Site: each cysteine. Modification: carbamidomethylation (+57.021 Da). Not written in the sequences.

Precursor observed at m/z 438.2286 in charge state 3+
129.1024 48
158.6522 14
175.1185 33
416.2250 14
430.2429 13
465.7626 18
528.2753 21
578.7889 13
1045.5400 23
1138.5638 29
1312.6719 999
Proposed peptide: [Gln->pyro-Glu]-QRDVATGGRVDR, probability 90%
Monoisotopic mass: 1311.6644 Da
Error: -0.3 ppm
Explained intensity: 91%
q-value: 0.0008
Protein match: Large ribosomal subunit protein bL31 (rpmE, P0A7N0)
Order not fixed by the main ion series: Q1-R2, A5-D11
Fragment assignments: 175.1185 is y1 +R, 416.2250 is y8^2, 465.7626 is y9^2 +V, 1045.5400 is y10 +D, 1138.5638 is b11, 1312.6719 is p

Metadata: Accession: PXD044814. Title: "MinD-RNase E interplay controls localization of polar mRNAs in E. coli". Origin (species): Escherichia coli. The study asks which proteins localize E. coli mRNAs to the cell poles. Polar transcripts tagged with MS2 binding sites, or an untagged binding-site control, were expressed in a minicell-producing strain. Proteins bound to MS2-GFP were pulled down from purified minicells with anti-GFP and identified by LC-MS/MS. Experimental condition: strain: chi1488 (minicell-producing); material: minicells (cell poles); extract: anti-GFP pull-down of MS2-GFP-bound RNA, on-bead tryptic digest. Digestion was done with trypsin. The experiment used Q Exactive Plus as its mass spectrometer. Fragment peaks have been charge-reduced to 1+ wherever their charge could be determined.